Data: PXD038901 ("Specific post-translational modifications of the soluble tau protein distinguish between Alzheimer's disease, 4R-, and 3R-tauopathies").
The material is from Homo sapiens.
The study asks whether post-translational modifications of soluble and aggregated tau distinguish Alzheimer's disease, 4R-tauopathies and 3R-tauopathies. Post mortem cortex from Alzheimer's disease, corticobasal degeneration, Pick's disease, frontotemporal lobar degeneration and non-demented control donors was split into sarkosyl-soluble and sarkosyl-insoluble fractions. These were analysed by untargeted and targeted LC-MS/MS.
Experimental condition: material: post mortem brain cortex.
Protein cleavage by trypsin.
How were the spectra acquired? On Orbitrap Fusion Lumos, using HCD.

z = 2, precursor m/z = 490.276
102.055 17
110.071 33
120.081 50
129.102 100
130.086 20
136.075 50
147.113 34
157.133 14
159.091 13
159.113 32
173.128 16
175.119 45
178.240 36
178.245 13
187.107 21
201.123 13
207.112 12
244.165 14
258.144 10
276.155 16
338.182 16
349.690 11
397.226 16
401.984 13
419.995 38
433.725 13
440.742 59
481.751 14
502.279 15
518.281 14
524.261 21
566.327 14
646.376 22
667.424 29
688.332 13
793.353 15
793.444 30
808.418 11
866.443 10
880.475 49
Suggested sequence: VSFKLEEK - near certain
Modifications: none | Elemental formula: C45H74N10O14 | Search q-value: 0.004 | Measured neutral mass: 978.537 Da | Termini: one end was not made by the enzyme
What each peak is: 102.055 -> immonium E; 120.081 -> immonium F; 129.102 -> y1-H2O; 130.086 -> y1-NH3; 147.113 -> y1; 159.113 -> a2; 187.107 -> b2; 258.144 -> y2-H2O; 276.155 -> y2; 397.226 -> y6 2+; 440.742 -> y7 2+; 518.281 -> y4; 646.376 -> y5; 793.444 -> y6; 880.475 -> y7